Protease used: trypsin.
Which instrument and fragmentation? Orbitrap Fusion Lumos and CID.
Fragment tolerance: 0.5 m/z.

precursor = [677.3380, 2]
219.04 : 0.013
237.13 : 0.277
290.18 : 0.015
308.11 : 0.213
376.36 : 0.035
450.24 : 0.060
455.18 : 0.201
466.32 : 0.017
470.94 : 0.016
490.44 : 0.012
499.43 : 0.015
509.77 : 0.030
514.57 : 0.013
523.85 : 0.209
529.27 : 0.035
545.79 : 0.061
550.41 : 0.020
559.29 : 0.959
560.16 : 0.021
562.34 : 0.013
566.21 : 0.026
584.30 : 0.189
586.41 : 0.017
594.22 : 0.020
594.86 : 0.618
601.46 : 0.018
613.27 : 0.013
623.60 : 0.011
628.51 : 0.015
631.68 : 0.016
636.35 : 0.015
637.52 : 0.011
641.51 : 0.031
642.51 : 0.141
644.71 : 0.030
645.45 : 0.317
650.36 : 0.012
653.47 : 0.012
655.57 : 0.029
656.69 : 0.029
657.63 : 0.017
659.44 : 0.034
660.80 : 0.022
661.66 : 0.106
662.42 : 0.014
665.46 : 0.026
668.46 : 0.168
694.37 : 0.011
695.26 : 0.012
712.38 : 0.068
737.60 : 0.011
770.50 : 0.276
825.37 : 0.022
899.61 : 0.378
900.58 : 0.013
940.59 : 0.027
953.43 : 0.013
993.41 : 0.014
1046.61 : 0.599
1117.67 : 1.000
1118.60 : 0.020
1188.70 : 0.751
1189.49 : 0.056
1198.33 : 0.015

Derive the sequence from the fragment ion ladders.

The precursor ion (m/z 677.3380, charge 2+) has a neutral mass of 1352.661 Da.

The y ladder begins at 19.018 (water plus a proton) and is read from the C-terminus:
y2 237.13: +218.11 = a gap, perhaps A + F, or A + M(+15.99), or M + S
y3 308.11: +70.98 = A
y4 455.18: +147.07 = F
y5 584.30: +129.12 = E
y6 712.38: +128.08 = Q
y7 825.37: +112.99 = L/I
From the end of the y ladder to the whole peptide (MH+): 528.30 = a gap, perhaps L/I + W, after taking off the terminal +229.16

Take a proton (1.007) as the start and read the b series from the N-terminus:
b? 529.27: +528.26 = a gap, perhaps L/I + W, after taking off the terminal +229.16
b? 642.51: +113.24 = L/I
b? 770.50: +127.99 = Q
b? 899.61: +129.11 = E
b? 1046.61: +147.00 = F
b? 1117.67: +71.06 = A
b? 1188.70: +71.03 = A
MH+ less water exceeds the last b ion by 146.96, corresponding to possibly F, or M(+15.99)

The steps fix [528.26]LQEFAA[146.96], where a mass stands for residues that they leave open. Read L as L or I.

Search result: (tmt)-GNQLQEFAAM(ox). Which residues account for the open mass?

- (tmt)-GNQ: calculated 528.286, observed 528.26
- M(ox): calculated 147.035, observed 146.96
Peptide mass: 1352.660 Da (calculated).

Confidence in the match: 0.99
Explained peaks:
1117.67 → b8
1188.70 → b9
1046.61 → b7
899.61 → b6
237.13 → y2
770.50 → b5
308.11 → y3
455.18 → y4
584.30 → y5
668.46 → precursor-H2O++
642.51 → b4
712.38 → y6
529.27 → b3
566.21 → y5-H2O
825.37 → y7
1118.60 → b8 isotope
900.58 → b6 isotope